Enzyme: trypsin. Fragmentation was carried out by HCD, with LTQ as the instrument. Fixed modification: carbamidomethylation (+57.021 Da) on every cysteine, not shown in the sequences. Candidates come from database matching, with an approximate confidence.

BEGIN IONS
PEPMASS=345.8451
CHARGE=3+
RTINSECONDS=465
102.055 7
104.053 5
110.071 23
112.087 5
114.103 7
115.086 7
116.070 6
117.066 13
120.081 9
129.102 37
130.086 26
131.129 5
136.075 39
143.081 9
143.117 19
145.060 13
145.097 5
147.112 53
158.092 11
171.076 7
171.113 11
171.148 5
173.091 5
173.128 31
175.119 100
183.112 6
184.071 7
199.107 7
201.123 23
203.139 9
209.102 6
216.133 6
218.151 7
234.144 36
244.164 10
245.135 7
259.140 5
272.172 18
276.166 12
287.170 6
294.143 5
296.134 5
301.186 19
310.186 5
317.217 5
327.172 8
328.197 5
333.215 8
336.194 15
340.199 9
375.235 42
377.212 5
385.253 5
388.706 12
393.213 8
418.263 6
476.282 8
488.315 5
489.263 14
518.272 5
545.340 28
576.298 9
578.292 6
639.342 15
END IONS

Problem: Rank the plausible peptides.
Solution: TSAHYVTTR
Confidence: confident

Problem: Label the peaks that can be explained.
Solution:
- 110.07: immonium H
- 112.09: immonium R-NH3
- 136.08: immonium Y
- 158.09: y1-NH3
- 171.08: b2-H2O
- 175.12: y1
- 259.14: y2-NH3
- 276.17: y2
- 296.13: internal SAH
- 377.21: y3
- 388.71: y6++
- 476.28: y4
- 639.34: y5

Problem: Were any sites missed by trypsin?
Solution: No, none.

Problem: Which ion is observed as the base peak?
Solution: Ion y1 is the peak at m/z 175.119: the last residue (R), charge 1+.

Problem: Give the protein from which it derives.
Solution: Beta-galactosidase 11 (BGAL11, Q9SCV1), residues 318 to 326; number of other genes with the same peptide: 6.

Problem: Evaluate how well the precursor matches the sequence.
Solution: The calculated m/z equals 345.8454; accordingly, the error equals -1.0 ppm.